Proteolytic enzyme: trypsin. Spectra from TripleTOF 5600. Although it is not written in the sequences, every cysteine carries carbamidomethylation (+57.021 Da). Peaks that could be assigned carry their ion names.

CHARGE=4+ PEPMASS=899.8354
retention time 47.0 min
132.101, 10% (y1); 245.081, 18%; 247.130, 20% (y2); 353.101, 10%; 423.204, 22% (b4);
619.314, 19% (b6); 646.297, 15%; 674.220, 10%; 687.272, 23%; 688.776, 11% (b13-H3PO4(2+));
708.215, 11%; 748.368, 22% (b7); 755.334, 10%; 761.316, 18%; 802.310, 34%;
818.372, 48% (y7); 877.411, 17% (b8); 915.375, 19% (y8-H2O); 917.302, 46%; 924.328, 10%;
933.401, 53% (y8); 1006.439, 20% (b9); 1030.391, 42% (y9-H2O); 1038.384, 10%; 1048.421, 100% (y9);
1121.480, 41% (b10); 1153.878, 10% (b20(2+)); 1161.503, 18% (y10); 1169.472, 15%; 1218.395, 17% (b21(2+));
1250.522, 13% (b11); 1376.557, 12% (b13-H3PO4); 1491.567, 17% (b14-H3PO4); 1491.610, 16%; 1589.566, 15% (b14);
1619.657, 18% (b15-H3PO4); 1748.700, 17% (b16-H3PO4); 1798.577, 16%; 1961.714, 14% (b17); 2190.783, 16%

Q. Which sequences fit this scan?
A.
* DLGHPVEEEDES(+79.97)GDQEDDDDELDDGDRDQDI: 99%

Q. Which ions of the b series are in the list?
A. b4, b6, b7, b8, b9, b10, b11, b14, b17, b20 and b21.

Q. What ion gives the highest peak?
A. The ion observed at m/z 1048.421 is y9. It represents the last 9 residues (DDGDRDQDI), charge 1+.

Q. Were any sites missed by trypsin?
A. The number of missed sites is 1: after R27.

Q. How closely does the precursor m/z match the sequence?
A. The calculated m/z is 899.8330, so the error is +2.7 ppm.